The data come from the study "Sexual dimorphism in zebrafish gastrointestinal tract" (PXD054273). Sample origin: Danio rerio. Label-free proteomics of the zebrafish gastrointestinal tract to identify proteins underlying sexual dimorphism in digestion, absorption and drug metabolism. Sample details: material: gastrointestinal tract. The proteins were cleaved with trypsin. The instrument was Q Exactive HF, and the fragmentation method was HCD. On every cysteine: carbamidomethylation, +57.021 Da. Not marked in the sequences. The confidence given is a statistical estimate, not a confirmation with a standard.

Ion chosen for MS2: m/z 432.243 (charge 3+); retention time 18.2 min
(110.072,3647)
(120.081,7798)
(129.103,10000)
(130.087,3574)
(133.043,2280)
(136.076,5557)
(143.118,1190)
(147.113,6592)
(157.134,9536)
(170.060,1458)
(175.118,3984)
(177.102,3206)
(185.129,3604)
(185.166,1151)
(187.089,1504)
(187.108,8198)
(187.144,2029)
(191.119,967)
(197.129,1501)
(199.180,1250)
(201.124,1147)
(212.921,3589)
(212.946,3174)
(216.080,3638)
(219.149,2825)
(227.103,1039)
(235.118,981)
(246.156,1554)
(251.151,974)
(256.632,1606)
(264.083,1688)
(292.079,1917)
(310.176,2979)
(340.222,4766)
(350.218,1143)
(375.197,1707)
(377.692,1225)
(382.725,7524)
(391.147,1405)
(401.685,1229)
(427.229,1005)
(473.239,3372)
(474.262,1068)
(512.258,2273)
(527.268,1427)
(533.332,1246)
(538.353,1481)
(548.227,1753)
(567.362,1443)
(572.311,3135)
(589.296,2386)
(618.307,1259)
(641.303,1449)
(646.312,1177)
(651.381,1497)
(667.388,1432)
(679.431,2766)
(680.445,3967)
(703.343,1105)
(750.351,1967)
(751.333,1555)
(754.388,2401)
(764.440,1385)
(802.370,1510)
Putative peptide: KIAEVLEHAER
Posterior probability: 0.90
Modifications: none; Monoisotopic mass: 1293.7041 Da; Matched intensity: 12%; Bonds covered: 7 of 10; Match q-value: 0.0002; Protein: Sorting nexin-15 (snx15, A9JT54); Location: 375-385; Neutral mass: 1293.707 Da
Annotated peaks: {"y1": 175.118, "y3": 375.197, "y4": 512.258, "y4++": 256.632, "y5": 641.303, "y6": 754.388, "y6++": 377.692, "y7++": 427.229, "y9++": 527.268, "immonium H": 110.072}